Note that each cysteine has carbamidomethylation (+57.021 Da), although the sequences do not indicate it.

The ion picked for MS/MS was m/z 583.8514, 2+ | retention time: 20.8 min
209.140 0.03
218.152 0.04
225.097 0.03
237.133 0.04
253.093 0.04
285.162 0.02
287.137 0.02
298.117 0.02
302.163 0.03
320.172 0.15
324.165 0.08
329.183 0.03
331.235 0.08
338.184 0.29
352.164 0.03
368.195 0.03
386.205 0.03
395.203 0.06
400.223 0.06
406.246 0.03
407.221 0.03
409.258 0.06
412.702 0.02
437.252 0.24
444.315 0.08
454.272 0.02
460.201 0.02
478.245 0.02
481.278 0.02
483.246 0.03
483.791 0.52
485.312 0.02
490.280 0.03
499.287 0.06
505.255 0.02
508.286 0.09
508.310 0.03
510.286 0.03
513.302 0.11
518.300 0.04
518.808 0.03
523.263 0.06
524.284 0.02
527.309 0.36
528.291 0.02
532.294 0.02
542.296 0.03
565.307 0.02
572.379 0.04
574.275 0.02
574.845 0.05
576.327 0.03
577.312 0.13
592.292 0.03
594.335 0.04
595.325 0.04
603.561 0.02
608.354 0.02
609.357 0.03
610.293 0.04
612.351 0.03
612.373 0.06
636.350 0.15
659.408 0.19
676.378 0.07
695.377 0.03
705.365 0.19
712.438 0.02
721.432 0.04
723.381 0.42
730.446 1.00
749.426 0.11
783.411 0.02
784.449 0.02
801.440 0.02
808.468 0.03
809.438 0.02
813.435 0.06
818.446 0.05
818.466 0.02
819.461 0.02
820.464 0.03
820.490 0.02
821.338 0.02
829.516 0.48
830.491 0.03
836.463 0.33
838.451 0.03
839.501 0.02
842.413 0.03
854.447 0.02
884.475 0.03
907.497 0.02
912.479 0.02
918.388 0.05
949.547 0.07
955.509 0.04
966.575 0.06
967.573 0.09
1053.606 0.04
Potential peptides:
  LSHVASQLIAK: 99%
PTMs: none; Theoretical neutral mass: 1165.6819 Da; Share of listed intensity explained: 71%; Cleavages seen: 9 of 10; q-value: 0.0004; Residues whose order the peaks leave open: A10-K11
Fragment ions:
- 218.152: y2
- 225.097: internal SH
- 287.137: internal ASQ
- 320.172: b3-H2O
- 324.165: internal SHV
- 329.183: internal SQL
- 331.235: y3
- 338.184: b3
- 386.205: internal VASQ
- 395.203: internal SHVA
- 400.223: internal ASQL
- 409.258: a4
- 437.252: b4
- 444.315: y4
- 483.791: y9^2
- 490.280: b5-H2O
- 508.286: b5
- 518.300: y10-H2O^2
- 527.309: y10^2
- 572.379: y5
- 574.845: precursor-H2O^2
- 577.312: b6-H2O
- 595.325: b6
- 659.408: y6
- 705.365: b7-H2O
- 712.438: y7-H2O
- 723.381: b7
- 730.446: y7
- 808.468: a8
- 818.446: b8-H2O
- 829.516: y8
- 836.463: b8
- 949.547: b9
- 966.575: y9
- 1053.606: y10

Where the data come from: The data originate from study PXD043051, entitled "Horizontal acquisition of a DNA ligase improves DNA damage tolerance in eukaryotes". The sample originates from Adineta vaga. The sample: material: whole animal soluble protein extract. Enzyme: trypsin. Note that the instrument was timsTOF Pro.